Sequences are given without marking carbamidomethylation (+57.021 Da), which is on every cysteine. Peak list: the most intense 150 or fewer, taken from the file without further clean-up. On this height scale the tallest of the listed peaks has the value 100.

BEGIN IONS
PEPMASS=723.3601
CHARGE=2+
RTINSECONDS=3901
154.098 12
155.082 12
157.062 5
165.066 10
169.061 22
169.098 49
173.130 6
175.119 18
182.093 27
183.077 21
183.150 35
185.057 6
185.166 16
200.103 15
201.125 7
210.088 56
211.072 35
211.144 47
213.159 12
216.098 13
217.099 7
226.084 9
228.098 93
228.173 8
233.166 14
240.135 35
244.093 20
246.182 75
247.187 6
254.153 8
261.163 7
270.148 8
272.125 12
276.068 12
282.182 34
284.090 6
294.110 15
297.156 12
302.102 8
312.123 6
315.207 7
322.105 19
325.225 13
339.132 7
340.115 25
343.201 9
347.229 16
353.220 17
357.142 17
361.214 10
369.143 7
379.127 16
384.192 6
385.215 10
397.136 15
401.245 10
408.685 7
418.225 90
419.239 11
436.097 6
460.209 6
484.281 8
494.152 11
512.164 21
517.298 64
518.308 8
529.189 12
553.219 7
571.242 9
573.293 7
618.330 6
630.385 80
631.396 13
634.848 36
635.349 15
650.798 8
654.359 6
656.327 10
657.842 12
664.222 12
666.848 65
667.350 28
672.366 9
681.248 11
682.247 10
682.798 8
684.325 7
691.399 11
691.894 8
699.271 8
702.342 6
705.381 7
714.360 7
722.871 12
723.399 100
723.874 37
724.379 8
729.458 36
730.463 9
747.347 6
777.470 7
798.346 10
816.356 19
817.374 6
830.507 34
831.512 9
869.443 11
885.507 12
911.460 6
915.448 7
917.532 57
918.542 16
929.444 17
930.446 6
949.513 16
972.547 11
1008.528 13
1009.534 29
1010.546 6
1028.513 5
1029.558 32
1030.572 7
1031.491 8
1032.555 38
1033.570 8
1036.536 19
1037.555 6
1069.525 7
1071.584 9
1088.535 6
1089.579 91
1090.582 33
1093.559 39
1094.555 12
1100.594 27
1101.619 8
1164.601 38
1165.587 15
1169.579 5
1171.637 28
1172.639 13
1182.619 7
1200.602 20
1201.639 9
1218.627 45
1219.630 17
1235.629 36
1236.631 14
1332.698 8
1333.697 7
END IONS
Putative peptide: no reliable match
Neutral mass: 1444.706 Da

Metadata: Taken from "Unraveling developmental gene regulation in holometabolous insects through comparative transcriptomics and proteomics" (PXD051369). The sample comes from Bombyx mori. Conditions of this sample: material: whole animal; time: pupa, day 3 post-pupation; stage: pupa. Proteolytic enzyme: trypsin. Instrument: Orbitrap Exploris 480; fragmentation: HCD.